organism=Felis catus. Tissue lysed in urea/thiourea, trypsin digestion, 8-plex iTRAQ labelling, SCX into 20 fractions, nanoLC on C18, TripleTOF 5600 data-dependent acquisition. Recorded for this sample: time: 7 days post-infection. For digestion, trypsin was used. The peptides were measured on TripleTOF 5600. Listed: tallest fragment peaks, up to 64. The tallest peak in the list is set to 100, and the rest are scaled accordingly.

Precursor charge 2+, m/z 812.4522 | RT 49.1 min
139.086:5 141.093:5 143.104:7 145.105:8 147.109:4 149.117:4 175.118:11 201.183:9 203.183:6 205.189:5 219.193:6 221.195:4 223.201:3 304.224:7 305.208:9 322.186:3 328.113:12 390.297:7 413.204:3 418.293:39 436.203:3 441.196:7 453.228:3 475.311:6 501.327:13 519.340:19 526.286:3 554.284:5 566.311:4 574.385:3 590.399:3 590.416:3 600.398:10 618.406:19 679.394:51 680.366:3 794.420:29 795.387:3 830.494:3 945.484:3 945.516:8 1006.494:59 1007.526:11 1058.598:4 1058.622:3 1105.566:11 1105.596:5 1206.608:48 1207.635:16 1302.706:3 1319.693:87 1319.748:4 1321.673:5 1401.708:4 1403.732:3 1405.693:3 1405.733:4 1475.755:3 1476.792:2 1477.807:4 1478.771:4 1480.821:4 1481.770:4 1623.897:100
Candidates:
1. [iTRAQ8plex]-LTVPDDLLMFR [0.99]
Precursor mass error: -6.8 ppm
Matched intensity: 64%
Bonds covered: 9 of 10
From protein: Mannose-6-phosphate isomerase (MPI, A0ABI8A0S1)
Order not shown by the fragments: P4-D5
Annotation:
  175.118 y1
  305.208 tag ion
  322.186 y2
  328.113 int. PDD
  390.297 a1
  413.204 int. TVPD
  418.293 b1
  436.203 y3-NH3
  441.196 int. PDDL
  453.228 y3
  501.327 b2-H2O
  519.340 b2
  566.311 y4
  590.416 a3
  600.398 b3-H2O
  618.406 b3
  679.394 y5
  794.420 y6
  830.494 b5
  945.516 b6
  1006.494 y8
  1058.598 b7
  1105.566 y9
  1206.608 y10
  1302.706 b9
  1623.897 p